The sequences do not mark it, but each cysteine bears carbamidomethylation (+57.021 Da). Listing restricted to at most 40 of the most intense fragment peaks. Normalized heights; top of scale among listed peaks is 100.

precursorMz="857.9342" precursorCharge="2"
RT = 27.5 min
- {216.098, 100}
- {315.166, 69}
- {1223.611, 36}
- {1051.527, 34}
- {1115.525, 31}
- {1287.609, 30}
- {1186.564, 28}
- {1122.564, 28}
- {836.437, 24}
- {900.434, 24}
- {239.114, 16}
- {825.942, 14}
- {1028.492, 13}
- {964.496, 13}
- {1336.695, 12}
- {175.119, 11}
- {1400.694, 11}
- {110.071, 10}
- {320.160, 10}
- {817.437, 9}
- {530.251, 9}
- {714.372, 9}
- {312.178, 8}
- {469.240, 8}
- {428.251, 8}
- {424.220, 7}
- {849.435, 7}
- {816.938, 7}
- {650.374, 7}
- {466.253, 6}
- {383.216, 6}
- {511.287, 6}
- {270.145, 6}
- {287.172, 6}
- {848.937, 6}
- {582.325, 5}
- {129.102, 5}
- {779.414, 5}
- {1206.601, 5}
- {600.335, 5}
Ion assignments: 110.071 -> immonium H, 175.119 -> y1, 216.098 -> b2, 287.172 -> a3, 312.178 -> y2, 315.166 -> b3, 383.216 -> y3, 428.251 -> b4, 466.253 -> y4-CH4SO, 511.287 -> b5-H2O, 530.251 -> y4, 582.325 -> b6-H2O, 600.335 -> b6, 650.374 -> y6-CH4SO, 714.372 -> y6, 779.414 -> y7-CH4SO, 836.437 -> y8-CH4SO, 900.434 -> y8, 964.496 -> y9-CH4SO, 1028.492 -> y9, 1051.527 -> y10-CH4SO, 1115.525 -> y10, 1122.564 -> y11-CH4SO, 1186.564 -> y11, 1223.611 -> y12-CH4SO, 1287.609 -> y12, 1336.695 -> y13-CH4SO, 1400.694 -> y13
Candidate: TNVLTASQGEAIM[+15.9949]AHR - 0.99
Mods: oxidation on M13; Calculated mass: 1713.8468 Da; Precursor mass error: +4.1 ppm; Share of listed intensity explained: 85%; Bonds covered: 12 of 15; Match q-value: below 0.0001; Neutral mass: 1713.854 Da; Order taken from the database: T1-N2, G9-E10, A11-I12

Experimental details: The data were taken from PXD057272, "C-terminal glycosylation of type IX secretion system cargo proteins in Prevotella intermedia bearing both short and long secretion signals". The analysed material came from Prevotella intermedia ATCC 25611 = DSM 20706. The sample: strain: ATCC 25611; medium: brain-heart infusion and tryptic soy broth with hemin, vitamin K and cysteine; time: 24 h growth. Peptides were generated by digestion with trypsin. The peptides were measured on Orbitrap Fusion Lumos.